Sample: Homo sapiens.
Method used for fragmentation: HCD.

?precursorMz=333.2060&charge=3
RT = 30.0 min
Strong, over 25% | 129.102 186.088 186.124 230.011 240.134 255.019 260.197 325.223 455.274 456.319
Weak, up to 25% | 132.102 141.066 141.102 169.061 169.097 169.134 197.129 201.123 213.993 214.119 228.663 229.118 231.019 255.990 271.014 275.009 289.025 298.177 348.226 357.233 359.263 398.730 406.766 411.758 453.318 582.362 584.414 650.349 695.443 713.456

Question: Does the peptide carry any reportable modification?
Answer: The answer is no.

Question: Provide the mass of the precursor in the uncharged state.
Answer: The expression (m/z − 1.00728) × 3 evaluates to 996.596 Da.

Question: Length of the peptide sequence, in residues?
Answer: Residue count: 9.

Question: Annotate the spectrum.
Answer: 456.319 [y4] | 260.197 [y2] | 325.223 [int KPV] | 455.274 [y8-NH3^2] | 186.088 [b2] | 169.061 [b2-NH3] | 713.456 [y6] | 584.414 [y5] | 348.226 [y6-H2O^2] | 406.766 [y7^2] | 132.102 [y1] | 228.663 [y4^2] | 453.318 [int KPVK] | 357.233 [y6^2] | 695.443 [y6-H2O] | 359.263 [y3]

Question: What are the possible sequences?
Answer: ANVEKPVKL (near certain)

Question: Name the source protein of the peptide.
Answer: Golgi reassembly-stacking protein 1 (GORASP1, Q9BQQ3), residues 61 to 69.

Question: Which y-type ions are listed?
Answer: y1, y2, y3, y4, y5, y6 and y7.

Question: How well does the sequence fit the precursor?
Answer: Theoretical m/z = 333.2062, thus error = -0.6 ppm.